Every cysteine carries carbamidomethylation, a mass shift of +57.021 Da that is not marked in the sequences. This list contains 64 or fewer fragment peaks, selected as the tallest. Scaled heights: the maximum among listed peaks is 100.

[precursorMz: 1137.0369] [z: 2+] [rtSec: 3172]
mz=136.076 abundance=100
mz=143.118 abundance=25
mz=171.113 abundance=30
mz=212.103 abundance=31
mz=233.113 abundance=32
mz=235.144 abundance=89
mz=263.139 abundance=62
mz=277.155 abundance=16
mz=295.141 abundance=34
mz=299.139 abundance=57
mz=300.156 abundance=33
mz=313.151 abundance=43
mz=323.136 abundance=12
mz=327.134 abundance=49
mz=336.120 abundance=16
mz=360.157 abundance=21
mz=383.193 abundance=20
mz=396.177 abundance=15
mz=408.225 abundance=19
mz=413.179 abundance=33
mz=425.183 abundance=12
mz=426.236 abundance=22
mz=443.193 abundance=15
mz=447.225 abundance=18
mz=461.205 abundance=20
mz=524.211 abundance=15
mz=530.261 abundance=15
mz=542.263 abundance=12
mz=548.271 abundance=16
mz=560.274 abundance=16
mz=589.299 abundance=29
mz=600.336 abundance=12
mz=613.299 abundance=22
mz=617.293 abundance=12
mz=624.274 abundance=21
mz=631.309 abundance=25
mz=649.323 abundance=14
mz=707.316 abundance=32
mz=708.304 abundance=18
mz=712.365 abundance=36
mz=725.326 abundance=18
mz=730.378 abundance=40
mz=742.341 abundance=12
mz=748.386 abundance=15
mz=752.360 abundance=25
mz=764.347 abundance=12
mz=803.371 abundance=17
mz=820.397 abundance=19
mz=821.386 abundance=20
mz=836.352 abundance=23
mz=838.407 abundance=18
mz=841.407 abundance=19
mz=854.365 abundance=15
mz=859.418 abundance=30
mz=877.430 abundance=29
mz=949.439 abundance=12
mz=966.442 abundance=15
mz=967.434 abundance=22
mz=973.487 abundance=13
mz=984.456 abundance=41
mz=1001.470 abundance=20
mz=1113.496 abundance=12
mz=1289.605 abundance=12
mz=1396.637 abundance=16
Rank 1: GIEFTTVEPNSNPNTLYYVD
ID confidence: 99%
Modified residues: none; Elemental formula: C102H149N23O36; Precursor error: +2.5 ppm; Matched intensity: 43%; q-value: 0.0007; Precursor neutral mass: 2272.059 Da; Order taken from the database: G1-I2, P9-N12, P13-Y17, V19-D20
Annotation:
| m/z | ion |
|---|---|
| 233.11 | y2+ |
| 396.18 | y3+ |
| 1396.64 | y12+ |
| 171.11 | b2+ |
| 300.16 | b3+ |
| 447.23 | b4+ |
| 548.27 | b5+ |
| 649.32 | b6+ |
| 748.39 | b7+ |
| 877.43 | b8+ |
| 1289.61 | b12+ |
| 967.43 | y8-NH3+ |
| 530.26 | b5-H2O+ |
| 631.31 | b6-H2O+ |
| 730.38 | b7-H2O+ |
| 859.42 | b8-H2O+ |
| 143.12 | a2+ |
| 295.14 | int(PNT-H2O) |
| 313.15 | int(PNT) |
| 413.18 | int(PNSN) |
| 426.24 | int(PNTL) |
| 589.30 | int(PNTLY) |
| 624.27 | int(PNSNPN) |
| 752.36 | int(PNTLYY) |
| 136.08 | imm. Y |

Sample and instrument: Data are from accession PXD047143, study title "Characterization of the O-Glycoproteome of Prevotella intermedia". The sample originates from Prevotella intermedia ATCC 25611 = DSM 20706. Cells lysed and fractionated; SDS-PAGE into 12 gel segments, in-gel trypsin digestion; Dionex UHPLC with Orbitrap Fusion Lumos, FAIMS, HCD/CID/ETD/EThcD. The sample: strain: ATCC 25611. Cleaved with trypsin. These spectra were measured on Orbitrap Fusion Lumos.